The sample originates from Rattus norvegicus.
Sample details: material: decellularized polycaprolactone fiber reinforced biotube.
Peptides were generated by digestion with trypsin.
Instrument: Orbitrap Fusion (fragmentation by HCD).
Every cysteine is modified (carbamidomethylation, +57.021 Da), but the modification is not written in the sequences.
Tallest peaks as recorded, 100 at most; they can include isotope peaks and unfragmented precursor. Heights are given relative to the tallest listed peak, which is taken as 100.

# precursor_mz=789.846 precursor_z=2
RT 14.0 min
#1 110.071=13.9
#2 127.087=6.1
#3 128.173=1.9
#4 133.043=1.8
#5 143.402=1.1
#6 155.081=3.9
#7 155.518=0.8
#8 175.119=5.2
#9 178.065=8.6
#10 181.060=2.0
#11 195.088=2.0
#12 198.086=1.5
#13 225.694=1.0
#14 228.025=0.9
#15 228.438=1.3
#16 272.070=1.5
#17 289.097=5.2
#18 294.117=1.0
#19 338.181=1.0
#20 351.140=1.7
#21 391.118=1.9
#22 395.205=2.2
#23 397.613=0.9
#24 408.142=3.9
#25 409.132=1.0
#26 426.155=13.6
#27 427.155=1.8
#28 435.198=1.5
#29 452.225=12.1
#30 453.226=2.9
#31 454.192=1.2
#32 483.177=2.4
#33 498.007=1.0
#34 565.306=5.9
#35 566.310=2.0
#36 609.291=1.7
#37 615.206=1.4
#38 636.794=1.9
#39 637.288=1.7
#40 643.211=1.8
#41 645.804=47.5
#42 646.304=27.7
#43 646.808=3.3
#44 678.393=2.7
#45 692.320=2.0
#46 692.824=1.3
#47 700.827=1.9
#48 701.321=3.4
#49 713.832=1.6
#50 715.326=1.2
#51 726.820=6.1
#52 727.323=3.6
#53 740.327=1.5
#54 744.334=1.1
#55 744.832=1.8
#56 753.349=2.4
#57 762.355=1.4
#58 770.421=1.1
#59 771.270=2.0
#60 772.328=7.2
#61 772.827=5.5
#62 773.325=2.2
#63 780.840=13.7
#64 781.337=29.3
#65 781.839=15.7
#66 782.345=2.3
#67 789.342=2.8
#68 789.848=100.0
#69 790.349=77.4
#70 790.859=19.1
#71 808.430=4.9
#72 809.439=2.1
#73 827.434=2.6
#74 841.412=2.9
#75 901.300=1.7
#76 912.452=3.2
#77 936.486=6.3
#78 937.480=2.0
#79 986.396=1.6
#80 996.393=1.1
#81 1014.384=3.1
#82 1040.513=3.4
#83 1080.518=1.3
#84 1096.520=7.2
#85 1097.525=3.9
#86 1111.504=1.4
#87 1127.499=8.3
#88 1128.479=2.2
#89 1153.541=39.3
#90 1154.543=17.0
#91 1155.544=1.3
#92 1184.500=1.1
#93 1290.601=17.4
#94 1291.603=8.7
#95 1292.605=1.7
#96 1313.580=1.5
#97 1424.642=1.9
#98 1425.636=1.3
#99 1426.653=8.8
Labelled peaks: nothing assigned
Putative IDs: none found